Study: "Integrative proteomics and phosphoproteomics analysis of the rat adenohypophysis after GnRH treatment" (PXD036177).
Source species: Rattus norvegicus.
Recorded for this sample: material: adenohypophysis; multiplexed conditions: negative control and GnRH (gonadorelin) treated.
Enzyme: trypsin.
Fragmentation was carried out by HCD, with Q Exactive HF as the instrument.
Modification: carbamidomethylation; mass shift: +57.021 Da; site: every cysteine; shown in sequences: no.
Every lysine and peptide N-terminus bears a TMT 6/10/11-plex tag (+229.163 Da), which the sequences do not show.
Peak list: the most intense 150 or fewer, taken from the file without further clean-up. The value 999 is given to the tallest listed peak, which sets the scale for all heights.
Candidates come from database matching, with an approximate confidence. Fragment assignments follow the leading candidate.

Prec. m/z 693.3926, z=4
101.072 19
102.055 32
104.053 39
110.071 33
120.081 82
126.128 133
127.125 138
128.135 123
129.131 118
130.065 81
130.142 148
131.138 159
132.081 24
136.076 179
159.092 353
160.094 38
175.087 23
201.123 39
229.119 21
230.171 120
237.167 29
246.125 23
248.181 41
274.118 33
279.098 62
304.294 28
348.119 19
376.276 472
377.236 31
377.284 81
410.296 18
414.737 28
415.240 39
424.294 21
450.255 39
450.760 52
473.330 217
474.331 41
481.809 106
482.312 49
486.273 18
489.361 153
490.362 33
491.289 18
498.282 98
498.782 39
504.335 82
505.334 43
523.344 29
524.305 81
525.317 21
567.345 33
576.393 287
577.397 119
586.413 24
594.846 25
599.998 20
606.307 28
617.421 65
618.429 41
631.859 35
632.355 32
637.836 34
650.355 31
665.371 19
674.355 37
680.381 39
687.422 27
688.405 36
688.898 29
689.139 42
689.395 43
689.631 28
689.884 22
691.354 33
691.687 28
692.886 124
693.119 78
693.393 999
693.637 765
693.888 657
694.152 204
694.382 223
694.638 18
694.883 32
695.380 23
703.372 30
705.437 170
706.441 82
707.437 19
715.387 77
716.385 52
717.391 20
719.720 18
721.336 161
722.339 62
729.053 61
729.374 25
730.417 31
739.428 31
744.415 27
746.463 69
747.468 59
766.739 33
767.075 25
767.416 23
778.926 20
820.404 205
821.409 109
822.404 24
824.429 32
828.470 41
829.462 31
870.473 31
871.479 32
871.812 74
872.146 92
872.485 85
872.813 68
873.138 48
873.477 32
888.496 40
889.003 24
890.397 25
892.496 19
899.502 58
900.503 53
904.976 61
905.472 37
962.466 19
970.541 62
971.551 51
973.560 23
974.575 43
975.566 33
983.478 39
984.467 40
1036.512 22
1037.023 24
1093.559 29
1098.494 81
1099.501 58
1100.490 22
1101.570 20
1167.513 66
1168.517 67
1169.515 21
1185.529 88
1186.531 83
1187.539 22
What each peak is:
376.276 → y1 +K
473.330 → y2 +P
237.167 → y2^2+
586.413 → y3 +L
973.560 → y6 +CNL
904.976 → y14^2+
424.294 → b3^2+ +KFL
481.809 → b4^2+ +D
567.345 → b6^2+ +GN
631.859 → b7^2+ +E
688.405 → b8^2+ +L
899.502 → b12^2+
1036.512 → b14^2+ +CN
1093.559 → y7-NH3
730.417 → b9-NH3^2+
688.898 → precursor-H2O^4+
689.139 → precursor-NH3^4+
693.393 → precursor^4+
102.055 → immonium E
120.081 → immonium F
230.171 → whole tag
126.128 → tag reporter
127.125 → tag reporter
128.135 → tag reporter
129.131 → tag reporter
130.142 → tag reporter
131.138 → tag reporter
474.331 → y2 M+1
482.312 → b4^2+ M+1
632.355 → b7^2+ M+1
689.395 → precursor-NH3^4+ M+1
905.472 → y14^2+ M+1
1037.023 → b14^2+ M+1
Peptide call: KFLDGNELTLADCNLLPK with a sodium ion in place of a proton (+21.982 Da) (unlocalised) (90%)